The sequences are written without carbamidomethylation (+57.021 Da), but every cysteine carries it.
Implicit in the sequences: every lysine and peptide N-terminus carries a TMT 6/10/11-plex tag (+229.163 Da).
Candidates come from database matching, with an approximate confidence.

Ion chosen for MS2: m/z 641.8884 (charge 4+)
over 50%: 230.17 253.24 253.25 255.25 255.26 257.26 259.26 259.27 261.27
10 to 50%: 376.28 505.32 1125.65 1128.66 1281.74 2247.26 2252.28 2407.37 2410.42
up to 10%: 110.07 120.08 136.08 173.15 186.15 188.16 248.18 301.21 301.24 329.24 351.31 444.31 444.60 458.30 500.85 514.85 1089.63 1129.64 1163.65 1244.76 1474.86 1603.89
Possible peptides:
#1 VKQTLSETEEVKEK (prob. 0.90)
Elemental formula: C102[13C]16H202N22[15N]4O35; Explained intensity: 18%; From protein: Band 7 domain-containing protein (MGAL_10B036319, A0A8B6CE87); Location: 260-273; Organism: Mytilus galloprovincialis; Neutral mass: 2563.524 Da
Peak identities:
230.17 → intact tag
301.24 → a1
329.24 → b1
376.28 → y1
458.30 → b4²⁺
505.32 → y2
514.85 → b5²⁺
1244.76 → b7
1474.86 → b9
1603.89 → b10

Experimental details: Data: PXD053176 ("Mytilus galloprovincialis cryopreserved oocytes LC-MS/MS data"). Source organism: Mytilus galloprovincialis. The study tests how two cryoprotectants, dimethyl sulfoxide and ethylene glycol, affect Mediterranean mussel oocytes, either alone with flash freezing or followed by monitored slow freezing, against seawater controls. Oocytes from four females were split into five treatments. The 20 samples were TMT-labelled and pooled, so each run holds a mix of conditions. Enzyme used for proteolysis: trypsin. The experiment used LTQ Orbitrap Elite as its mass spectrometer.